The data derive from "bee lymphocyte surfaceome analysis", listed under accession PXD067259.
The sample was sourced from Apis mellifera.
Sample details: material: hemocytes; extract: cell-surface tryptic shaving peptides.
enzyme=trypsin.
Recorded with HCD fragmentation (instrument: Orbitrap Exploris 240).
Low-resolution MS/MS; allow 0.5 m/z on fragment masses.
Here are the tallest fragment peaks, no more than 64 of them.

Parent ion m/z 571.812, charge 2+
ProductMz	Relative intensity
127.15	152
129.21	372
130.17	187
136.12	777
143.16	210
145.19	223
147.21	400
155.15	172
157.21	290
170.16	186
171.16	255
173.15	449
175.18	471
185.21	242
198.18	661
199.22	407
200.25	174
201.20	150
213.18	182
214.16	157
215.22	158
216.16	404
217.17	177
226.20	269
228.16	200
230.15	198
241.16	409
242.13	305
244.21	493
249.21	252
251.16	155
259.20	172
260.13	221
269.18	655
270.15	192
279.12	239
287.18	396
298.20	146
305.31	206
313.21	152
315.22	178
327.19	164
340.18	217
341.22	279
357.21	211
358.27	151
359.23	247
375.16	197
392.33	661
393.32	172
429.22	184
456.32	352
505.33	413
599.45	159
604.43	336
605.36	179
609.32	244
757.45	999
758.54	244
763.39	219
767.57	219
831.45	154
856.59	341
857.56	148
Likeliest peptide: GGTAVGTGLNAPK
ID confidence: 99%
Modified residues: none; Calculated mass: 1141.6091 Da; Share of listed intensity explained: 34%; Cleavages seen: 8 of 12; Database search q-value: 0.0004; Observed mass: 1141.609 Da; Residues the ladder does not order: G1-T3, G6-T7, G8-L9
Peak annotations: 129.21 y1-H2O+, 147.21 y1+, 198.18 b3-H2O+, 216.16 b3+, 226.20 y2-H2O+, 244.21 y2+, 259.20 a4+, 269.18 b4-H2O+, 287.18 b4+, 298.20 y3-NH3+, 315.22 y3+, 429.22 y4+, 599.45 y6+, 757.45 y8+, 758.54 y8+ iso1, 856.59 y9+, 857.56 y9+ iso1